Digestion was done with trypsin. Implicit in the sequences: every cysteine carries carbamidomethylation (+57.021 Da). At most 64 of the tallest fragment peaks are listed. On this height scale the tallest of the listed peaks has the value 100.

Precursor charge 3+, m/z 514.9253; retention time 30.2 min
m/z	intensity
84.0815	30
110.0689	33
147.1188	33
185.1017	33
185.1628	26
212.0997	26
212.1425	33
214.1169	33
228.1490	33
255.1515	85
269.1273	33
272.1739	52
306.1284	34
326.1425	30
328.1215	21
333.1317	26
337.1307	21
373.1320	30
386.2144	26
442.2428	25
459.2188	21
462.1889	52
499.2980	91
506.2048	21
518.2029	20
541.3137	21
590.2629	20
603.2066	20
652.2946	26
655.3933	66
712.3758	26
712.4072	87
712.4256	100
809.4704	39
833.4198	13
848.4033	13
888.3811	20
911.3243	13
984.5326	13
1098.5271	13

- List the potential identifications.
  M(ox)WQQSGPGGVINPR
P(correct): 0.99

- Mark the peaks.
  y3-17^2 (185.1017), int. GGV (214.1169), y2-17 (255.1515), int. GPGG (269.1273), y2 (272.1739), a2 (306.1284), y3 (386.2144), b3 (462.1889), y4 (499.2980), y11^2 (541.3137), b4 (590.2629), y6 (655.3933), y7 (712.4072), y8 (809.4704), b8 (888.3811)

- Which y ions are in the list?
  y2, y3, y4, y6, y7, y8 and y11.